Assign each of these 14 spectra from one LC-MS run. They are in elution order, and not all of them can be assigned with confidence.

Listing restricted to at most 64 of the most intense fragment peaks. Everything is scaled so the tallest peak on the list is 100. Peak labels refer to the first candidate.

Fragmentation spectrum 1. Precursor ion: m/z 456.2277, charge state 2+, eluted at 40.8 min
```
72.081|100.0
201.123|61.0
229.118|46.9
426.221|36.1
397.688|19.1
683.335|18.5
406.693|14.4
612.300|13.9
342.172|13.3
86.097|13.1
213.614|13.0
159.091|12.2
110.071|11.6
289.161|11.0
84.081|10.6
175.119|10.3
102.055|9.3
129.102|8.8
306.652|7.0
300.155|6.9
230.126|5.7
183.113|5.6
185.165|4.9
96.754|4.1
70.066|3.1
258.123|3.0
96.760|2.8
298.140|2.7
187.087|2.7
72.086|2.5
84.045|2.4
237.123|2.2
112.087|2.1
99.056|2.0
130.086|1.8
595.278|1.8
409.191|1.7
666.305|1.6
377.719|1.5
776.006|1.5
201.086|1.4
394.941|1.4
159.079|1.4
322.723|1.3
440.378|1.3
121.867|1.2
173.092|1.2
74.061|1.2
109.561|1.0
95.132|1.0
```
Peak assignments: 175.119 -> y1; 289.161 -> y2; 426.221 -> y3; 612.300 -> y4; 306.652 -> y4²⁺; 683.335 -> y5; 342.172 -> y5²⁺; 406.693 -> y6²⁺; 229.118 -> b2; 300.155 -> b3; 409.191 -> y3-NH3; 595.278 -> y4-NH3; 298.140 -> y4-NH3²⁺; 666.305 -> y5-NH3; 397.688 -> y6-H2O²⁺; 201.123 -> a2; 173.092 -> internal-EA-CO; 201.086 -> internal-EA; 258.123 -> internal-AW; 72.081 -> Imm-V; 84.045 -> Imm-E-H2O; 102.055 -> Imm-E; 110.071 -> Imm-H; 112.087 -> Imm-R-NH3; 159.091 -> Imm-W
Candidate peptides:
1) VEAWHNR (confidence 99%)
Explained intensity: 81%; Precursor neutral mass: 910.441 Da

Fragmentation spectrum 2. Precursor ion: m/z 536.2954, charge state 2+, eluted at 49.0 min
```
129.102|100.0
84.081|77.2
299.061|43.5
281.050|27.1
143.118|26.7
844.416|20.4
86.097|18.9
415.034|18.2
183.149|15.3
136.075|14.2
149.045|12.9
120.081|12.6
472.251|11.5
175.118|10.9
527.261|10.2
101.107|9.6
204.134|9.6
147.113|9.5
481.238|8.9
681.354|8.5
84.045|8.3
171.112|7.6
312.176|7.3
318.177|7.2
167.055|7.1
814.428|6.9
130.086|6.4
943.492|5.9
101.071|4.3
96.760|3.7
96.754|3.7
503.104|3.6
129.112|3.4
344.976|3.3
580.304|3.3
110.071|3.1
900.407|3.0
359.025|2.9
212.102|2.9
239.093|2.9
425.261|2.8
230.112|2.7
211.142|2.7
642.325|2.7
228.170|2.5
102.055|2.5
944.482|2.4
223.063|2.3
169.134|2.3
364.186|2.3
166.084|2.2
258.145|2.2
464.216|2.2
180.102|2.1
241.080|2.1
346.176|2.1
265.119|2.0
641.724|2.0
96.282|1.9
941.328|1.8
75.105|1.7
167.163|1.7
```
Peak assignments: 147.113 -> y1; 204.134 -> y2; 318.177 -> y3; 481.238 -> y4; 580.304 -> y5; 681.354 -> y6; 844.416 -> y7; 943.492 -> y8; 472.251 -> y8²⁺; 228.170 -> b2; 129.102 -> y1-H2O; 130.086 -> y1-NH3; 464.216 -> y4-NH3; 211.142 -> b2-NH3; 101.107 -> a1; 346.176 -> internal-VYT-H2O; 364.186 -> internal-VYT; 84.081 -> Imm-K-NH3; 136.075 -> Imm-Y
Candidate peptides:
1) KVYTVYNGK (confidence 99%)
Explained intensity: 50%; Precursor neutral mass: 1070.576 Da

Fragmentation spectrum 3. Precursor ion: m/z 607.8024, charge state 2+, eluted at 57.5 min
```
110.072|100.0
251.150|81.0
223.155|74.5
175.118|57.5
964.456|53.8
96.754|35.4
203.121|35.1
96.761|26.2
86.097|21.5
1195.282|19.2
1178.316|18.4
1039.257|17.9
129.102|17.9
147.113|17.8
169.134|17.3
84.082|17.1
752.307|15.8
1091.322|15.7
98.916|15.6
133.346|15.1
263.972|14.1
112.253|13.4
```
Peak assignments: 175.118 -> y1; 752.307 -> y6; 964.456 -> y8; 251.150 -> b2; 223.155 -> a2; 86.097 -> Imm-L/I; 110.072 -> Imm-H
Candidate peptides:
1) HLLVTC(+57.02)SNDR (confidence 90%)
Explained intensity: 58%; Precursor neutral mass: 1213.590 Da

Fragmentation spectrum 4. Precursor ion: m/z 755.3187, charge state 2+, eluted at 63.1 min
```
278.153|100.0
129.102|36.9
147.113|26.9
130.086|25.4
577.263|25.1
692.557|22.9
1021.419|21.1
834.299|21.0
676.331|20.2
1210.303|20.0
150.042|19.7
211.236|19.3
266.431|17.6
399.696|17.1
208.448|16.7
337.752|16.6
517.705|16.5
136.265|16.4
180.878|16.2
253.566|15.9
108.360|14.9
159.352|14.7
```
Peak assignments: 147.113 -> y1; 278.153 -> y2; 577.263 -> y5; 676.331 -> y6; 834.299 -> b6; 129.102 -> y1-H2O; 130.086 -> y1-NH3
Candidate peptides:
1) VC(+57.02)C(+57.02)NHYVSPDMK (confidence 90%)
Explained intensity: 49%; Precursor neutral mass: 1508.623 Da

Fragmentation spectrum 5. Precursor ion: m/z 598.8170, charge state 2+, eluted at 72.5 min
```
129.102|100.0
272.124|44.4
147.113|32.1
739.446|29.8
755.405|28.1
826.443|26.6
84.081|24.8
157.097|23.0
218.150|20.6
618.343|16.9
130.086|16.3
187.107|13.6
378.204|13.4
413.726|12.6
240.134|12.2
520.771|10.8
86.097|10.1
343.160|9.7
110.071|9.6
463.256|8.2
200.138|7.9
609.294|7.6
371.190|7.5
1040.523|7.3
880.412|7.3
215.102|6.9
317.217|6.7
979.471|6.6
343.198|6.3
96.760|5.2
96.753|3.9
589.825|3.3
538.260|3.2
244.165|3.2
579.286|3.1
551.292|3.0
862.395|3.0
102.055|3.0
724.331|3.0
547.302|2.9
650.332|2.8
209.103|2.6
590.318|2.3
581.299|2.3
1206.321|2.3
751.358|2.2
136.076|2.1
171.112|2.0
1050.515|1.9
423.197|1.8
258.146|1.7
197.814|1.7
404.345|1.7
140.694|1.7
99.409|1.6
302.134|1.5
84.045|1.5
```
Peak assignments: 147.113 -> y1; 218.150 -> y2; 317.217 -> y3; 547.302 -> y5; 618.343 -> y6; 755.405 -> y7; 378.204 -> y7²⁺; 826.443 -> y8; 413.726 -> y8²⁺; 463.256 -> y9²⁺; 1040.523 -> y10; 520.771 -> y10²⁺; 157.097 -> b2; 272.124 -> b3; 371.190 -> b4; 579.286 -> b6; 650.332 -> b7; 880.412 -> b9; 979.471 -> b10; 1050.515 -> b11; 130.086 -> y1-NH3; 200.138 -> y2-H2O; 862.395 -> b9-H2O; 129.102 -> a2; 343.198 -> a4; 551.292 -> a6; 171.112 -> internal-VA; 187.107 -> internal-VD-CO; 209.103 -> internal-AH; 215.102 -> internal-VD; 302.134 -> internal-ATE; 423.197 -> internal-DVAH; 84.045 -> Imm-E-H2O; 84.081 -> Imm-K-NH3; 102.055 -> Imm-E; 110.071 -> Imm-H
Candidate peptides:
1) GVDVAHATEVAK (confidence 99%)
Explained intensity: 81%; Precursor neutral mass: 1195.619 Da

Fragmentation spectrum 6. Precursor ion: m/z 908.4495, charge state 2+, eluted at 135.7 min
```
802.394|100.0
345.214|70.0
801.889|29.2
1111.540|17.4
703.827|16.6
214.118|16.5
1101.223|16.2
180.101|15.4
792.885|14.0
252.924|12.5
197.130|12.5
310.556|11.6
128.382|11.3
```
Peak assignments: 345.214 -> y3; 1111.540 -> y9; 703.827 -> y12²⁺; 801.889 -> y14²⁺; 214.118 -> b2; 792.885 -> y14-H2O²⁺; 197.130 -> internal-PV
Candidate peptides:
1) VNPVTGHEEPYFTPTK (confidence 90%)
Explained intensity: 51%; Precursor neutral mass: 1814.884 Da

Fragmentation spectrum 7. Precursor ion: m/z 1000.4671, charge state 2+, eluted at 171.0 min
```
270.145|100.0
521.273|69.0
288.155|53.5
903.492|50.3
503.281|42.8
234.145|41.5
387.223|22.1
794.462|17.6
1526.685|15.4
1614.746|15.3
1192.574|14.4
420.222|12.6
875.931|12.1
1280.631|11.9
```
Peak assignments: 234.145 -> y2; 420.222 -> y3; 521.273 -> y4; 903.492 -> y8; 1192.574 -> y11; 1526.685 -> y14; 288.155 -> b3; 387.223 -> b4; 270.145 -> b3-H2O
Candidate peptides:
1) STVVSC(+57.02)SSSSDPATITWSK (confidence 90%)
Explained intensity: 79%; Precursor neutral mass: 1998.920 Da

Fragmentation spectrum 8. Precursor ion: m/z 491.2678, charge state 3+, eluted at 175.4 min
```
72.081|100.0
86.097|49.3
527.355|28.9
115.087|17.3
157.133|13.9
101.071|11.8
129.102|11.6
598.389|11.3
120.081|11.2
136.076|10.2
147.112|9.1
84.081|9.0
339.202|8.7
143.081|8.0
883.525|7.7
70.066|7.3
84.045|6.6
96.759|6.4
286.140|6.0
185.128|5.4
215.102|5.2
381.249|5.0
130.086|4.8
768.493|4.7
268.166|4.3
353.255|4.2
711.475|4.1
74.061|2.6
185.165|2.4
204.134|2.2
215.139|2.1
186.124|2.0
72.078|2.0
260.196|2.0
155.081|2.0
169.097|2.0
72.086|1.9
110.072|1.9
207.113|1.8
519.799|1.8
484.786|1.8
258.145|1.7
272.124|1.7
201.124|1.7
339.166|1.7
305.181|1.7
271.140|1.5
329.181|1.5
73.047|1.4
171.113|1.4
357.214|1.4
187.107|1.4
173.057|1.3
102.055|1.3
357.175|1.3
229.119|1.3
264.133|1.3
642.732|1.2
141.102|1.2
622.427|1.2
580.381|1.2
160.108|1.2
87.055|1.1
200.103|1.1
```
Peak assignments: 147.112 -> y1; 74.061 -> y1²⁺; 204.134 -> y2; 305.181 -> y3; 519.799 -> y10²⁺; 143.081 -> b2; 271.140 -> b3; 129.102 -> y1-H2O; 130.086 -> y1-NH3; 186.124 -> y2-H2O; 187.107 -> y2-NH3; 201.124 -> y4-NH3²⁺; 115.087 -> a2; 84.045 -> Imm-Q-NH3; 84.081 -> Imm-K-NH3; 86.097 -> Imm-L/I; 101.071 -> Imm-Q; 110.072 -> Imm-H; 136.076 -> Imm-Y
Candidate peptides:
1) AAQYAAIDHIITGK (confidence 90%)
Explained intensity: 36%; Precursor neutral mass: 1470.782 Da

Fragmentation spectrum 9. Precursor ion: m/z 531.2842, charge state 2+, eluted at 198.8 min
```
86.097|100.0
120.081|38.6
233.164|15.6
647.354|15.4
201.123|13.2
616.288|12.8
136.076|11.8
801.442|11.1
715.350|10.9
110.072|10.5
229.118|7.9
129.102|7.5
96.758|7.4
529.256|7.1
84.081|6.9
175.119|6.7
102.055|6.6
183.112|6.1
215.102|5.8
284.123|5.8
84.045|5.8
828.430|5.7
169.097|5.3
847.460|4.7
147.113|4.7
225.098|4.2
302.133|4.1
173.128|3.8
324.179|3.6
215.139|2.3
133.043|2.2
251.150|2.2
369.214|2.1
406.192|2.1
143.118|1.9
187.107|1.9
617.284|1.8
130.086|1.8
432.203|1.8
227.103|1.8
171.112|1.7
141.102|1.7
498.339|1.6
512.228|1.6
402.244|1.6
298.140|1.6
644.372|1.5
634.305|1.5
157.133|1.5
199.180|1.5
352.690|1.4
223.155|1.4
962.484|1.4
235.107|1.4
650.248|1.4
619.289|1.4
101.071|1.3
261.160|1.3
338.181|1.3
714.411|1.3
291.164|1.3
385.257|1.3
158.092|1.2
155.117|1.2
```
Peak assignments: 175.119 -> y1; 647.354 -> y5; 324.179 -> y5²⁺; 847.460 -> y7; 962.484 -> y8; 215.102 -> b2; 302.133 -> b3; 158.092 -> y1-NH3; 284.123 -> b3-H2O; 187.107 -> a2; 173.128 -> internal-SL-CO; 183.112 -> internal-SL-H2O; 201.123 -> internal-SL; 227.103 -> internal-PE; 84.045 -> Imm-E-H2O; 86.097 -> Imm-L/I; 102.055 -> Imm-E; 120.081 -> Imm-F
Candidate peptides:
1) VDSLPEVFR (confidence 95%)
Explained intensity: 56%; Precursor neutral mass: 1060.554 Da
Further peaks fit a co-eluting peptide: IDFYSHLVSPPC(+57.02)R [z=3] - 229.118 -> b2; 432.203 -> y3; 529.256 -> y4; 616.288 -> y5; 715.350 -> y6

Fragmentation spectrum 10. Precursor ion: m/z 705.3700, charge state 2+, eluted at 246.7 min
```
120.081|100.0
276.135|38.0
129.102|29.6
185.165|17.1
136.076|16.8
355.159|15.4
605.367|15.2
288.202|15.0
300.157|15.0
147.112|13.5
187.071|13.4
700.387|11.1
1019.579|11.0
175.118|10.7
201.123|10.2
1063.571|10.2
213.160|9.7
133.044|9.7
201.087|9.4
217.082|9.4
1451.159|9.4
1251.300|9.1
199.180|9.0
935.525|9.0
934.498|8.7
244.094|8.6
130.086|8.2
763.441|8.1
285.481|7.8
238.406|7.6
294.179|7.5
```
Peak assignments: 147.112 -> y1; 294.179 -> y2; 605.367 -> y5; 1063.571 -> y9; 276.135 -> b3; 129.102 -> y1-H2O; 130.086 -> y1-NH3; 201.087 -> internal-AE; 300.157 -> internal-AEV; 120.081 -> Imm-F
Candidate peptides:
1) AGFAEVETPTLFK (confidence 90%)
Explained intensity: 52%; Precursor neutral mass: 1408.725 Da

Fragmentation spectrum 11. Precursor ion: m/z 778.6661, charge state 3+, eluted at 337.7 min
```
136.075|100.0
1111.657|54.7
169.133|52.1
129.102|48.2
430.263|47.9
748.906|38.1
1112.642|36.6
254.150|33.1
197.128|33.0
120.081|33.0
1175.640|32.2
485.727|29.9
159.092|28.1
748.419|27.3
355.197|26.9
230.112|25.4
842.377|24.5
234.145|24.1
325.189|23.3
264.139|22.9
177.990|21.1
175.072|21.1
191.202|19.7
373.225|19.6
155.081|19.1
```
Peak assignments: 129.102 -> y1-H2O; 120.081 -> Imm-F; 136.075 -> Imm-Y
Candidate peptides:
1) KHEEFEKMC(+57.02)ETM(+15.99)YNNAEK (confidence 40%)
2) KHEEFEKM(+15.99)C(+57.02)ETMYNNAEK (confidence 20%)
Too few site-determining ions to place the modification firmly.
Precursor neutral mass: 2332.976 Da

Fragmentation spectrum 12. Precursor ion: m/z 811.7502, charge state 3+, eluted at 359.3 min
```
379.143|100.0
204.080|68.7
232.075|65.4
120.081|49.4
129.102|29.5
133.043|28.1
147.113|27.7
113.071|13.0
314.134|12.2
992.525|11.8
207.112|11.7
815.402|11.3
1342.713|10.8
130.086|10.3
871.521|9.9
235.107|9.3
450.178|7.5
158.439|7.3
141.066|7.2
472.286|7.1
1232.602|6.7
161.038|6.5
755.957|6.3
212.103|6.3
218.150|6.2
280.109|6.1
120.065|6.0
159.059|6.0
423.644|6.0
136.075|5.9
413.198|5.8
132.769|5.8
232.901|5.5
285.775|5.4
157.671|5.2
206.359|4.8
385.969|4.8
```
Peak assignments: 147.113 -> y1; 218.150 -> y2; 871.521 -> y8; 1342.713 -> y12; 992.525 -> y18²⁺; 232.075 -> b2; 379.143 -> b3; 450.178 -> b4; 129.102 -> y1-H2O; 130.086 -> y1-NH3; 133.043 -> a1; 204.080 -> a2; 314.134 -> internal-PTD; 413.198 -> internal-PTDV; 120.081 -> Imm-F
Candidate peptides:
1) C(+57.02)AFAPTDVTKEQDVLNAIELAK (confidence 90%)
Explained intensity: 74%; Precursor neutral mass: 2432.229 Da

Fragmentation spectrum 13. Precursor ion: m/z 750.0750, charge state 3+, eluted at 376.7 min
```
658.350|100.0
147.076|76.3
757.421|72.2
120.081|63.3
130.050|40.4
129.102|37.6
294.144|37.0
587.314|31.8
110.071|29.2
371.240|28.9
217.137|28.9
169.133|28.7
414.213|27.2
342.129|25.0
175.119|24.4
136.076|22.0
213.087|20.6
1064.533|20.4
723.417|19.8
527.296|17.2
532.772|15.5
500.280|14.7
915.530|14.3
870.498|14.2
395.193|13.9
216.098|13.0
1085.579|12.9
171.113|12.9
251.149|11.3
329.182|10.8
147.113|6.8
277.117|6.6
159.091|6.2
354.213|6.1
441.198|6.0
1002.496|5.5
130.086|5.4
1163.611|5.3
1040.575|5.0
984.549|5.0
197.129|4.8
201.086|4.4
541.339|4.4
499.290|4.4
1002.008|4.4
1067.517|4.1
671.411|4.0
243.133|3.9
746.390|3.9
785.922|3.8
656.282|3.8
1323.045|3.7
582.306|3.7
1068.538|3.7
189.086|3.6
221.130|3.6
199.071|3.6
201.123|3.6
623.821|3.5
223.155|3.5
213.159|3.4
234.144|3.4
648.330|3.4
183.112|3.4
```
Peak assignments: 175.119 -> y1; 371.240 -> y3; 500.280 -> y4; 587.314 -> y5; 658.350 -> y6; 757.421 -> y7; 870.498 -> y8; 984.549 -> y9; 1085.579 -> y10; 414.213 -> b3; 527.296 -> b4; 723.417 -> b6; 1064.533 -> b9; 532.772 -> b9²⁺; 1163.611 -> b10; 582.306 -> b10²⁺; 746.390 -> b13²⁺; 354.213 -> y3-NH3; 623.821 -> b11-H2O²⁺; 169.133 -> internal-PV-CO; 171.113 -> internal-VA; 183.112 -> internal-VT-H2O; 197.129 -> internal-PV; 201.123 -> internal-VT; 213.087 -> internal-PD; 213.159 -> internal-LV; 216.098 -> internal-TN; 223.155 -> internal-IH-CO; 251.149 -> internal-IH; 329.182 -> internal-TNL; 342.129 -> internal-PDE; 441.198 -> internal-VPDE; 110.071 -> Imm-H; 136.076 -> Imm-Y
Candidate peptides:
1) YIHLPVPDEVTNLVASEPVR (confidence 90%)
Explained intensity: 60%; Precursor neutral mass: 2247.203 Da

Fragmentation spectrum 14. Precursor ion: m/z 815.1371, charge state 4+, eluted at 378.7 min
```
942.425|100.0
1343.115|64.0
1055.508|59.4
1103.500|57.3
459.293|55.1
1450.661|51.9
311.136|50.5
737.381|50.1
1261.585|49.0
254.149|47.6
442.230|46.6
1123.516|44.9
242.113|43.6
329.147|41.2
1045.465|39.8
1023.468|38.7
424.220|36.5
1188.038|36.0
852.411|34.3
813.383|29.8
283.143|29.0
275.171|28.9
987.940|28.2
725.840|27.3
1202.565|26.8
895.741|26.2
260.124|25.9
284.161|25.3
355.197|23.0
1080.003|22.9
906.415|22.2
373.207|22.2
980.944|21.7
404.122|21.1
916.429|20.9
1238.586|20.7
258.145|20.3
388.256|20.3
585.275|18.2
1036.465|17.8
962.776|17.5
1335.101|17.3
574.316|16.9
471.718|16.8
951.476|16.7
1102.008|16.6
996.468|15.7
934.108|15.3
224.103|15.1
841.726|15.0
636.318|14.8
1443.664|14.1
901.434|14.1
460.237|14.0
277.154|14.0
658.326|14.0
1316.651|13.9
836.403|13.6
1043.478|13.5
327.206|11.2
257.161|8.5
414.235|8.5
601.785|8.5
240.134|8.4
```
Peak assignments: 636.318 -> y6; 901.434 -> y8; 1103.500 -> y10; 1202.565 -> y11; 601.785 -> y11²⁺; 658.326 -> y12²⁺; 836.403 -> y15²⁺; 916.429 -> y16²⁺; 980.944 -> y17²⁺; 1045.465 -> y18²⁺; 1102.008 -> y19²⁺; 585.275 -> b5; 813.383 -> b7; 942.425 -> b8; 471.718 -> b8²⁺; 1055.508 -> b9; 1036.465 -> y18-H2O²⁺; 1238.586 -> b21-H2O²⁺; 404.122 -> internal-C(+57.02)DQ
Candidate peptides:
1) ARNENLDELLEEC(+57.02)DQLLVSDHQSSDSIK (confidence 90%)
Explained intensity: 30%; Precursor neutral mass: 3256.519 Da

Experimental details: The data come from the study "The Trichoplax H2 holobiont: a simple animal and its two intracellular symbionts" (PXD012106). The biological material was derived from Trichoplax sp. H2. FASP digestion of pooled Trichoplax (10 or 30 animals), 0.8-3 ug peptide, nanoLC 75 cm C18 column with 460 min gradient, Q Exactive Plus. Conditions of this sample: material: whole animals. Protease for the digest: trypsin. The experiment used HCD for fragmentation.